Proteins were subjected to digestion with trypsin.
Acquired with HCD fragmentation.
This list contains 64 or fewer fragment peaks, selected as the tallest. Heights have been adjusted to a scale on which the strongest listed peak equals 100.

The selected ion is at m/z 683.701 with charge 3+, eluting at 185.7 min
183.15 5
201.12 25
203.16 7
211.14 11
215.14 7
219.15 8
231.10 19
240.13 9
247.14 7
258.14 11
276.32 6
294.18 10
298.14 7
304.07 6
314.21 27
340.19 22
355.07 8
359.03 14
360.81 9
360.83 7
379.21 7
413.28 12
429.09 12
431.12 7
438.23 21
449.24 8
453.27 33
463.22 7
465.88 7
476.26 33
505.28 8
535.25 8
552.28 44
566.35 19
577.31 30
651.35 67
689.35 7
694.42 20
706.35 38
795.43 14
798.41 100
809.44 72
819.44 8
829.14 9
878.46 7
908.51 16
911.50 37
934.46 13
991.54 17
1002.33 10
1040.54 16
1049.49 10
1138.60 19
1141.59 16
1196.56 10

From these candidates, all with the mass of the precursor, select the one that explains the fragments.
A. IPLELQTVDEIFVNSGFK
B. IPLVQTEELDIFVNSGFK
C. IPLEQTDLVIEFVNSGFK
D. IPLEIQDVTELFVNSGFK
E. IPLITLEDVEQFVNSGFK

D

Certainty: 0.98
Labelled peaks: 183.15 = a2; 201.12 = internal VT; 211.14 = b2; 219.15 = internal FV-CO; 231.10 = internal TE; 247.14 = internal FV; 294.18 = y2; 340.19 = internal PLE; 438.23 = y4; 453.27 = b4; 535.25 = y5-NH3; 552.28 = y5; 566.35 = b5; 651.35 = y6; 694.42 = b6; 798.41 = y7; 809.44 = b7; 908.51 = b8; 911.50 = y8; 991.54 = b9-H2O; 1040.54 = y9; 1138.60 = b10; 1141.59 = y10